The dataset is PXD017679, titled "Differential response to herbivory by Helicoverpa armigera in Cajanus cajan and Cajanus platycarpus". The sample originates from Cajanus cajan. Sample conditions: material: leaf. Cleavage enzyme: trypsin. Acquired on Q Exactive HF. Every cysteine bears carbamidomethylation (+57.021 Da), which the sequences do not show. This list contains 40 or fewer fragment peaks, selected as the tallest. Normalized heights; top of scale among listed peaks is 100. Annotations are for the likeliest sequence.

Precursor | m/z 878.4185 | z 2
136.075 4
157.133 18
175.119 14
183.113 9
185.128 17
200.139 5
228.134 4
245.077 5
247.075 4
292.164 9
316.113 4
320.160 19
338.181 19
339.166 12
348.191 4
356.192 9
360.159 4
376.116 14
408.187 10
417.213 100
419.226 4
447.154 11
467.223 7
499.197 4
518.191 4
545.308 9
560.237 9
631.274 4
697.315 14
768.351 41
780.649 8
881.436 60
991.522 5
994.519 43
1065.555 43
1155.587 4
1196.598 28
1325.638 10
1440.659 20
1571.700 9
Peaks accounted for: 175.119 = y1 | 338.181 = y2 | 467.223 = y3 | 697.315 = y5 | 768.351 = y6 | 881.436 = y7 | 994.519 = y8 | 1065.555 = y9 | 1196.598 = y10 | 1325.638 = y11 | 1440.659 = y12 | 1571.700 = y13 | 185.128 = b2 | 560.237 = b5 | 157.133 = a2 | 245.077 = int(DQ[Deamidated]) | 247.075 = int(MD) | 360.159 = int(LMD) | 376.116 = int(MDQ[Deamidated]) | 447.154 = int(DQ[Deamidated]MA) | 136.075 = imm(Y)
Likeliest peptide: ALMDQ[Deamidated]MAIIATEEYR [99%]
PTMs: deamidation on Q5
Formula: C75H122N18O26S2
Monoisotopic mass: 1754.8219 Da
Mass error: +0.3 ppm
Share of listed intensity explained: 64%
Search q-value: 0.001
Protein: phosphoenolpyruvate carboxylase (KK1_026796, A0A151S965)
Residues: 711-725
Organism: Cajanus cajan
Residues the ladder does not order: A1-L2, T11-E12